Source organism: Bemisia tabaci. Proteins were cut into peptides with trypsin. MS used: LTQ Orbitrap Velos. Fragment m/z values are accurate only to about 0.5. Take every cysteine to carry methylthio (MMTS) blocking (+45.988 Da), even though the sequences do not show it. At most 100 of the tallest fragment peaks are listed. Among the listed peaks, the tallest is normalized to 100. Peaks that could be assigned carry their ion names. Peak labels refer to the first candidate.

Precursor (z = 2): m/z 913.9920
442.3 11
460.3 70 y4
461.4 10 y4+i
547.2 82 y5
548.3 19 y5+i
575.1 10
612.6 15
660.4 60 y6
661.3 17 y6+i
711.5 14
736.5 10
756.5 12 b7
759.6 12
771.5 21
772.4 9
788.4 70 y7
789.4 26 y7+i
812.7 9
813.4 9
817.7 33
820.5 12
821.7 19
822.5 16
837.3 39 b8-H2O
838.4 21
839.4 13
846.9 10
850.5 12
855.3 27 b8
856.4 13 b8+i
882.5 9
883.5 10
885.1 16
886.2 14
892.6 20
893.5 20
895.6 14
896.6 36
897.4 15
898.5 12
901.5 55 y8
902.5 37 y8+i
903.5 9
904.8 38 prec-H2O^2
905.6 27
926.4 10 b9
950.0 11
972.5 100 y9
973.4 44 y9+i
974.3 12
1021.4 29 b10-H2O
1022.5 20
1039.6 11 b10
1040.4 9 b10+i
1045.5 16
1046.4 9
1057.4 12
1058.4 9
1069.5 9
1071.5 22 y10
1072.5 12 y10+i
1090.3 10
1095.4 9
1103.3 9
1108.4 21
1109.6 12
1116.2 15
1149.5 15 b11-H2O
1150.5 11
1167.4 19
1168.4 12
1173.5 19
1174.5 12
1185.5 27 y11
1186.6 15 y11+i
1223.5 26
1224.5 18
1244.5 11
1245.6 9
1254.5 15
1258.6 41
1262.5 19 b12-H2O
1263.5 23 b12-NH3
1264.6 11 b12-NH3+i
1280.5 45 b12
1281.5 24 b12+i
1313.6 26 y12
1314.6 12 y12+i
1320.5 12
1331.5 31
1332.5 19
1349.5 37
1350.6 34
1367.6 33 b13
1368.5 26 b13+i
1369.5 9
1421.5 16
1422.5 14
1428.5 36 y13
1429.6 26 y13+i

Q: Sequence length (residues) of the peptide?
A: It has 17 residues.

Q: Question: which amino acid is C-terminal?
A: Lysine (K)

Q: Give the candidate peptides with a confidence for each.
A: ALTIDQNVALQLSPTDK - 99%

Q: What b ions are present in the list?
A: b7, b8, b9, b10, b12 and b13.

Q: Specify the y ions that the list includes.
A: y4, y5, y6, y7, y8, y9, y10, y11, y12 and y13.

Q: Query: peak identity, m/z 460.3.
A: m/z 460.3 = y4; the last 4 residues (PTDK), charge 1+.

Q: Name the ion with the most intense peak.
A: The m/z 972.5 peak is y9, meaning the last 9 residues (ALQLSPTDK), charge 1+.